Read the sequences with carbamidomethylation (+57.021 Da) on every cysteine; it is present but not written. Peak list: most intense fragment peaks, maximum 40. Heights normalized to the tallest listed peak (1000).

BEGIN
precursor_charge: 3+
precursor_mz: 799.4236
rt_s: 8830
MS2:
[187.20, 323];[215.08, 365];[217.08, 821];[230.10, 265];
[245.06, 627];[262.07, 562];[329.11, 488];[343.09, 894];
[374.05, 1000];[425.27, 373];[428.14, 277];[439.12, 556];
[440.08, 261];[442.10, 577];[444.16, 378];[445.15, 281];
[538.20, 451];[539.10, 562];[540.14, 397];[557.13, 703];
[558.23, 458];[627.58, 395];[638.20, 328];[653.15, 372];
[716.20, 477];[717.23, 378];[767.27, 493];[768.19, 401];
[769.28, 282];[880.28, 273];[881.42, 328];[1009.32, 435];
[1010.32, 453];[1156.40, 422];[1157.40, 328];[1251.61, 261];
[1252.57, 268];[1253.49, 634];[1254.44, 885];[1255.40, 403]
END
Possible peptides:
#1 ITINDIVFNIPFEINDVYEK (prob. 99%)
Modified residues: none
Molecular formula: C112H170N24O34
Calculated mass: 2395.2311 Da
Precursor mass error: +7.4 ppm
Share of listed intensity explained: 33%
Cleavages seen: 11 of 19
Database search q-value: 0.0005
Source protein: Uncharacterized protein ORF126 (ORF126, F1D1E9)
Precursor neutral mass: 2395.249 Da
Order not fixed by the main ion series: I1-T2, I3-N4, I6-I10, Y18-K20
Ion assignments:
215.08: b2
439.12: y3
442.10: b4
538.20: y4
557.13: b5
627.58: y10++
653.15: y5
767.27: y6
880.28: y7
1009.32: y8
1156.40: y9
1157.40: y9 M+1
1253.49: y10

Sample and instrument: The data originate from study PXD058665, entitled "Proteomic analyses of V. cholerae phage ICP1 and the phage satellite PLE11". The study's record names Vibrio cholerae O1 biovar El Tor str. N16961 and Vibrio phage ICP1_2006_E. Sample conditions: strain: ICP1_2006_Dha_E deltaCRISPR deltacas2-3; material: purified ICP1 virions; genotype: PLE-negative host; treatment: infection with ICP1_2006_Dha_E deltaCRISPR deltacas2-3 at MOI 2.5. Enzymatic digestion was performed using trypsin. Peptides were fragmented with HCD and the spectra were recorded on Orbitrap Fusion Lumos. Expect fragment mass errors of up to 0.5 m/z.